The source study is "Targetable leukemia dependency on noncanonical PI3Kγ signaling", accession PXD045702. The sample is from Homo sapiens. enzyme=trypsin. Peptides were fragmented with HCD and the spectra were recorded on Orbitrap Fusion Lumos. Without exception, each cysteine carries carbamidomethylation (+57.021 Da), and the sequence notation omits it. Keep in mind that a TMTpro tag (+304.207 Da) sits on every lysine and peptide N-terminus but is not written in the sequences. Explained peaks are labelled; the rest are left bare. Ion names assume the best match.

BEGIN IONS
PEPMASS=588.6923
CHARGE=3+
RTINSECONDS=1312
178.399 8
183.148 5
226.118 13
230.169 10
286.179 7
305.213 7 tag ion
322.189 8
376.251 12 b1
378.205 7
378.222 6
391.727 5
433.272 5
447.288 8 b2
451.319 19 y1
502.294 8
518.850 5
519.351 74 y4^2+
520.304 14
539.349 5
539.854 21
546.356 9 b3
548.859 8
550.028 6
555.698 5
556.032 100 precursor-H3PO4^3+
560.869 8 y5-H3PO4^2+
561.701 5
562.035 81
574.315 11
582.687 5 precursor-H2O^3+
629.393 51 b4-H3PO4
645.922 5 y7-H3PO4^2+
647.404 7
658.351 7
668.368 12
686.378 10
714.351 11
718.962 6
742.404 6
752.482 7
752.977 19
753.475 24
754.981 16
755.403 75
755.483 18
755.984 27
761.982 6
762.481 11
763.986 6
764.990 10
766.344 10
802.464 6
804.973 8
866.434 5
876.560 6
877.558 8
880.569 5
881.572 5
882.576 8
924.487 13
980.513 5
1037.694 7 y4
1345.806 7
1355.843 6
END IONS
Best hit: AAVT(ph)PGKK [95%]
Calculated monoisotopic mass: 1763.0528 Da
Error: +1.3 ppm
Bonds covered: 5 of 7
Protein: Nucleolin (NCL, P19338)
Location: 81-88
Organism: Homo sapiens
Order taken from the database: P5-K7